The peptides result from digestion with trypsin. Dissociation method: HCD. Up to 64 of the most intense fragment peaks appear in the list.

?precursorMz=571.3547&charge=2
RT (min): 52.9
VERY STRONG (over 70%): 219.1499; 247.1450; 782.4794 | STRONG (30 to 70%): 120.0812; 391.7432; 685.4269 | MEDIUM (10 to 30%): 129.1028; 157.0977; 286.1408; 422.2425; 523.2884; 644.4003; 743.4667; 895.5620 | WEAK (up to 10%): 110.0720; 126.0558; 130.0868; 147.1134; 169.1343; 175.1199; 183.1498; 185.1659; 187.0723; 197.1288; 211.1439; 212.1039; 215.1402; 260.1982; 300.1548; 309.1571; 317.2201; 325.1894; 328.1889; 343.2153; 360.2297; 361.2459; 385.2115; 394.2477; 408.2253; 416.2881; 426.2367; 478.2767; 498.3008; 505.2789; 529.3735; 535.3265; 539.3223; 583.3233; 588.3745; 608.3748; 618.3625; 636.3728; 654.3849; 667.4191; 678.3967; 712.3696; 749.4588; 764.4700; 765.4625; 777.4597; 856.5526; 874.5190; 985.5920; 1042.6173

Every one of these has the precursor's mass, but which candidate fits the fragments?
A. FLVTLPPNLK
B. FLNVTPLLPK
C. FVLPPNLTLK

Answer: C

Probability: 99%
Matched peaks:
120.0812 → immonium F
129.1028 → y1-H2O
130.0868 → y1-NH3
147.1134 → y1
183.1498 → internal LP-CO
197.1288 → internal LT-H2O
211.1439 → internal LP
212.1039 → internal PN
215.1402 → internal LT
219.1499 → a2
247.1450 → b2
260.1982 → y2
309.1571 → internal PPN
325.1894 → internal PNL
343.2153 → y6++
360.2297 → b3
361.2459 → y3
391.7432 → y7++
422.2425 → internal LPPN
426.2367 → internal PNLT
523.2884 → internal PPNLT
539.3223 → internal PNLTL
588.3745 → y5
636.3728 → internal PPNLTL
667.4191 → y6-H2O
685.4269 → y6
764.4700 → y7-H2O
782.4794 → y7
895.5620 → y8
Probable co-eluting peptide: VGEIVDIVGLK, 2+, precursor 571.34. Ions: b2 157.0977, b3 286.1408, y3 317.2201, y4 416.2881, y5 529.3735, y6 644.4003, y7 743.4667, y8 856.5526, y9 985.5920, y10 1042.6173